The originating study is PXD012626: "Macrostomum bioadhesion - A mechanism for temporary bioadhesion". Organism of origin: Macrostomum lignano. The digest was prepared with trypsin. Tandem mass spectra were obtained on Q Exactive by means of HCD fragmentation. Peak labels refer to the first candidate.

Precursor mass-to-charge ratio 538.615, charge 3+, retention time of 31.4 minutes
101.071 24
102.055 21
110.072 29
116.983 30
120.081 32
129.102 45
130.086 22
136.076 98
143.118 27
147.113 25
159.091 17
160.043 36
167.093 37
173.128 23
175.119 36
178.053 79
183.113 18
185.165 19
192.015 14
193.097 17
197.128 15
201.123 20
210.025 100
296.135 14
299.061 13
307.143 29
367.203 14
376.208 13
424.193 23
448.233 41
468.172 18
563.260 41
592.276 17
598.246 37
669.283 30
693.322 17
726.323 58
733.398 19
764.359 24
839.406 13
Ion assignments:
| m/z | ion |
|---|---|
| 147.113 | y1 |
| 307.143 | y2 |
| 592.276 | y5 |
| 693.322 | y6 |
| 764.359 | y7 |
| 296.135 | b2 |
| 424.193 | b3 |
| 376.208 | b6²⁺ |
| 129.102 | y1-H2O |
| 130.086 | y1-NH3 |
| 733.398 | b6-H2O |
| 367.203 | b6-H2O²⁺ |
| 167.093 | a1 |
| 101.071 | imm. Q |
| 110.072 | imm. H |
First choice: H(+57.02)TQIITVATGDLC(+57.02)K (40%); else (+57.02)-HTQIITVATGDLC(+57.02)K (35%); else something else (25%)